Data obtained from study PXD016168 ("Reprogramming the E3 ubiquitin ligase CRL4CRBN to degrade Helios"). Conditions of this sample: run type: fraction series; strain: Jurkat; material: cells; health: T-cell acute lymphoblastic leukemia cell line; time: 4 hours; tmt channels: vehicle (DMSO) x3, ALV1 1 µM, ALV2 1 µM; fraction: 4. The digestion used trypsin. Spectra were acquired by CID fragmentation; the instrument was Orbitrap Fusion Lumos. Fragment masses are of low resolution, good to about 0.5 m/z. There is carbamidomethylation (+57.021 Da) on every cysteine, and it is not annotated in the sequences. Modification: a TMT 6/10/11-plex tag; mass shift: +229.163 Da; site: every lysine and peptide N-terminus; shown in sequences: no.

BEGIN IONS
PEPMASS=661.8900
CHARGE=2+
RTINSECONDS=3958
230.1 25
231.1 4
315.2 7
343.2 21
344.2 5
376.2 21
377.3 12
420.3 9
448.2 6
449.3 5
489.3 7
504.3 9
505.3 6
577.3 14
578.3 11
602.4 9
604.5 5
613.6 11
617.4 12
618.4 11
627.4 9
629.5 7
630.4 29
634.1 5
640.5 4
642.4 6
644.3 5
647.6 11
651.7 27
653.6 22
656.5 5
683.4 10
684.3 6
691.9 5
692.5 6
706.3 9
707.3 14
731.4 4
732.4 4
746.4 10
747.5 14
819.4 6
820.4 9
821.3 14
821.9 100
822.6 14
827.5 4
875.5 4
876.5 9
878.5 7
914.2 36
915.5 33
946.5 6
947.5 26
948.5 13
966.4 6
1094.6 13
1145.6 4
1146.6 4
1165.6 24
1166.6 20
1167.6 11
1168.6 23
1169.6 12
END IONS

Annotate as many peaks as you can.
947.5 b6 | 376.2 y1 | 577.3 b3 | 948.5 b6 M+1 | 617.4 y3 | 746.4 y4 | 706.3 b4 | 504.3 y2 | 420.3 a2 | 819.4 b5 | 448.2 b2 | 946.5 y6 | 875.5 y5

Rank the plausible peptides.
FAEELQK [99%]

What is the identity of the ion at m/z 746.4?
m/z 746.4 = y4; the last 4 residues (ELQK), charge 1+.

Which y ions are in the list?
y1, y2, y3, y4, y5 and y6.

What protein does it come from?
Coiled-coil domain-containing protein 138 (CCDC138, Q96M89), residues 201 to 207 (other genes whose proteins hold it: 1).

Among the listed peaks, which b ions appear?
b2, b3, b4, b5 and b6.